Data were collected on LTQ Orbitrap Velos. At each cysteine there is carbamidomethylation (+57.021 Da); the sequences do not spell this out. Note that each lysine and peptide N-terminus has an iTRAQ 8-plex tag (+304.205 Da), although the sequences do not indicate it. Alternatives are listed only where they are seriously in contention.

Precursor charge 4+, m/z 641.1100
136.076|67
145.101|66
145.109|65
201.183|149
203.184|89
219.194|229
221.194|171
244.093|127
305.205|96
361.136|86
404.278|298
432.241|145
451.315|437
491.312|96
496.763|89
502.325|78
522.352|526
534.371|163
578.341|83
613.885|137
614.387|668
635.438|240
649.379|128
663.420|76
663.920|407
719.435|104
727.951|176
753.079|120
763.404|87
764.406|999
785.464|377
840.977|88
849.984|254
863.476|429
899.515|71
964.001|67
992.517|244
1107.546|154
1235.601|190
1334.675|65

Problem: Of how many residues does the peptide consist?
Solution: Its length is 15 residues.

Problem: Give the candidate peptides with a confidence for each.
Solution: VSSADVEDQVCKLAK
How sure: 99%

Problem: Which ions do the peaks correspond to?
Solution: 451.315 = y1, 522.352 = y2, 635.438 = y3, 534.371 = y4++, 614.387 = y5++, 663.920 = y6++, 727.951 = y7++, 785.464 = y8++, 849.984 = y9++, 899.515 = y10++, 404.278 = b1, 491.312 = b2, 578.341 = b3, 649.379 = b4, 764.406 = b5, 863.476 = b6, 992.517 = b7, 1107.546 = b8, 1235.601 = b9, 1334.675 = b10, 964.001 = b12++, 719.435 = y7-NH3++, 840.977 = y9-H2O++, 244.093 = int(DQ), 361.136 = int(SSAD)

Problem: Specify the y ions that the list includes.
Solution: y1, y2, y3, y4, y5, y6, y7, y8, y9 and y10.

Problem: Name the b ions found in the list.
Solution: b1, b2, b3, b4, b5, b6, b7, b8, b9, b10 and b12.

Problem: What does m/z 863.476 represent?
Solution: The ion b6 accounts for m/z 863.476: the first 6 residues (VSSADV), charge 1+.